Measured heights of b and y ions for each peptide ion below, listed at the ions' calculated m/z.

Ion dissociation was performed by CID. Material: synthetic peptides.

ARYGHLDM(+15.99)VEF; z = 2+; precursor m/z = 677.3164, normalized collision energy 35
228.146 1 b2
295.129 1 y2
394.197 1 y3
407.204 4 b7++
448.230 4 b4
480.721 22 b8++
530.256 27 b9++
541.233 3 y4
585.289 14 b5
594.777 100 b10++
641.798 6 y10++
656.260 16 y5
698.373 11 b6
769.344 1 y6
813.400 9 b7
906.403 2 y7
960.436 4 b8
1059.504 9 b9
1126.487 2 y9
1188.547 1 b10

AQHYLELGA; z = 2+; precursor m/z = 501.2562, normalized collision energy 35
147.076 8 y2
200.103 2 b2
260.160 20 y3
337.162 6 b3
371.680 6 b6++
389.203 12 y4
428.222 27 b7++
456.732 100 b8++
465.738 9 y8++
613.309 26 b5
665.350 6 y6
742.352 63 b6
802.409 2 y7
855.436 92 b7
912.457 7 b8

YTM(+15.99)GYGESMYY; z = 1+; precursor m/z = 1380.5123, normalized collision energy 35
469.175 4 b4
632.238 9 b5
689.260 4 b6
692.260 2 y5
749.281 9 y6
818.303 29 b7
905.335 16 b8
912.344 9 y7
969.366 21 y8
1036.375 48 b9
1116.401 25 y9
1199.438 100 b10
1217.449 5 y10

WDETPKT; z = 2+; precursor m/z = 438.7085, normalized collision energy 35
248.160 10 y2
302.114 58 b2
345.213 64 y3
379.179 18 b6++
446.261 21 y4
532.204 20 b4
575.304 100 y5
629.257 4 b5
690.330 46 y6
757.352 24 b6

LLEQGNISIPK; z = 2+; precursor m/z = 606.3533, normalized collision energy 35
227.175 24 b2
244.166 86 y2
279.186 10 y5++
336.208 2 y6++
356.218 13 b3
357.250 20 y3
364.719 3 y7++
428.748 3 y8++
444.282 34 y4
484.277 34 b4
493.269 66 y9++
541.298 15 b5
549.811 28 y10++
557.366 23 y5
655.341 12 b6
671.409 14 y6
728.430 56 y7
768.425 78 b7
855.457 16 b8
856.489 51 y8
968.541 100 b9
985.531 83 y9
1065.594 5 b10
1098.615 7 y10

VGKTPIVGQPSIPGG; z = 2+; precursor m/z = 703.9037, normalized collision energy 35
230.114 31 y3
285.192 2 b3
343.198 3 y4
386.240 5 b4
483.293 9 b5
527.282 33 y6
532.809 2 b11++
589.351 7 b12++
596.377 21 b6
625.859 3 y13++
637.877 8 b13++
654.370 11 y14++
655.341 4 y7
666.388 5 b14++
695.445 24 b7
712.362 2 y8
752.466 2 b8
811.431 10 y9
880.525 46 b9
924.515 1 y10
977.578 1 b10
1021.568 8 y11
1064.610 4 b11
1122.615 4 y12
1177.694 100 b12